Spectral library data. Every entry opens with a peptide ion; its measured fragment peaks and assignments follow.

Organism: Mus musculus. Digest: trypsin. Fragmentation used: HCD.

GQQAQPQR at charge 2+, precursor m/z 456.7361
127.682 15
129.066 16
129.102 78
130.086 20
136.076 14
150.398 15
169.061 18 b2-NH3
173.431 82
173.450 40
175.119 22 y1
176.100 17
186.087 36 b2
187.910 17
195.222 17
199.110 18
226.119 16
240.134 20
244.165 100
261.314 22
352.043 19
357.951 20
383.205 33 y3-NH3
400.232 89 y3
599.332 84 y5
677.536 21
727.385 76 y6
728.375 19
757.425 41
902.405 20
Certainty: very likely, 95%

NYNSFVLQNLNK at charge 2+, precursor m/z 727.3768
120.080 15 immonium F
120.646 9
131.292 12
131.361 15
136.076 43 immonium Y
140.215 14
147.113 14 y1
150.107 14
173.429 52
173.449 54
178.054 33
191.280 15
210.025 18
233.093 26
250.119 100 a2
261.157 21 y2
278.078 15
278.115 49 b2
308.825 16
358.104 16
488.283 23 y4
616.338 20 y5
729.418 68 y6
828.493 53 y7
975.568 29 y8
1062.589 35 y9
1176.619 29 y10
1177.653 22
Certainty: near certain, 99%

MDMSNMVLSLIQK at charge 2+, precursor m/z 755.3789
129.102 10 y1-H2O
147.113 17 y1
173.103 5
173.443 45
174.057 7
178.053 6
182.016 7
188.541 6
197.084 6
201.069 18
217.205 6
219.080 35 a2
239.150 7
242.150 13 internal IQ
247.075 100 b2
257.161 24 y2-H2O
258.145 29 y2-NH3
275.173 30 y2
296.197 13 internal LSL-H2O
299.067 9
314.207 13 internal LSL
314.540 8
316.095 10 internal DMS-H2O
333.123 18 internal MSN
334.106 15 internal DMS
378.116 15 b3
388.258 35 y3
395.269 11
413.106 8
413.278 8 internal VLSL
431.126 9
432.191 8 internal SNMV
447.133 8 b4-H2O
501.339 25 y4
544.151 13
561.180 12 b5-H2O
562.166 13 b5-NH3
579.191 19 b5
588.374 62 y5
614.300 9
617.207 10
634.225 7
678.255 10
693.213 9 b6-NH3
701.458 97 y6
727.382 8
800.524 79 y7
877.349 10
931.568 39 y8
1045.615 42 y9
1115.611 9 y10-NH3
1132.650 39 y10
1378.716 8 y12
Certainty: near certain, 99%